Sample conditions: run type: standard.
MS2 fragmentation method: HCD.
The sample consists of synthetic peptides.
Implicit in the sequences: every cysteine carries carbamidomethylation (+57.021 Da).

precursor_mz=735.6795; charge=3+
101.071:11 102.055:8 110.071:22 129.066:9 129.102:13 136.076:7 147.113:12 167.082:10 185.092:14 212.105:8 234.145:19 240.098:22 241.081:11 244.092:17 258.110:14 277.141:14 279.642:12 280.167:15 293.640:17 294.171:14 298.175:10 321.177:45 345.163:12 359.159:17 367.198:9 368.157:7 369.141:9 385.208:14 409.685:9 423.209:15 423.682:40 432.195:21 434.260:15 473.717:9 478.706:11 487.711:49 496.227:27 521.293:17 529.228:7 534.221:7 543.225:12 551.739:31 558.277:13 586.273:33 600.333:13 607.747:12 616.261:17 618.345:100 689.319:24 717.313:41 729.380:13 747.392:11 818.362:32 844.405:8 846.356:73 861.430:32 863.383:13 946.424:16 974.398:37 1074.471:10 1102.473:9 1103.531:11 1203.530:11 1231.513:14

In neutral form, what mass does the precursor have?
2204.017 Da, from (m/z − 1.00728) × 3.

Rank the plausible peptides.
HREYMEQQEINEPSLSSK, 99%

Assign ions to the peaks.
| m/z | ion |
|---|---|
| 101.071 | immonium Q |
| 102.055 | immonium E |
| 110.071 | immonium H |
| 129.102 | y1-H2O |
| 136.076 | immonium Y |
| 147.113 | y1 |
| 167.082 | internal PS-H2O |
| 185.092 | internal PS |
| 234.145 | y2 |
| 240.098 | internal EQ-H2O |
| 244.092 | internal NE |
| 258.110 | internal EQ |
| 277.141 | b2-NH3 |
| 280.167 | internal PSL-H2O |
| 293.640 | b4++ |
| 298.175 | internal PSL |
| 321.177 | y3 |
| 359.159 | b5++ |
| 385.208 | internal PSLS |
| 423.209 | b3 |
| 423.682 | b6++ |
| 434.260 | y4 |
| 478.706 | b7-H2O++ |
| 487.711 | b7++ |
| 521.293 | y5 |
| 543.225 | b8-NH3++ |
| 551.739 | b8++ |
| 558.277 | a4 |
| 586.273 | b4 |
| 600.333 | y6-H2O |
| 607.747 | b9-NH3++ |
| 616.261 | b9++ |
| 618.345 | y6 |
| 689.319 | a5 |
| 717.313 | b5 |
| 729.380 | y7-H2O |
| 747.392 | y7 |
| 818.362 | a6 |
| 844.405 | y8-NH3 |
| 846.356 | b6 |
| 861.430 | y8 |
| 1074.471 | a8 |
| 1102.473 | b8 |
| 1231.513 | b9 |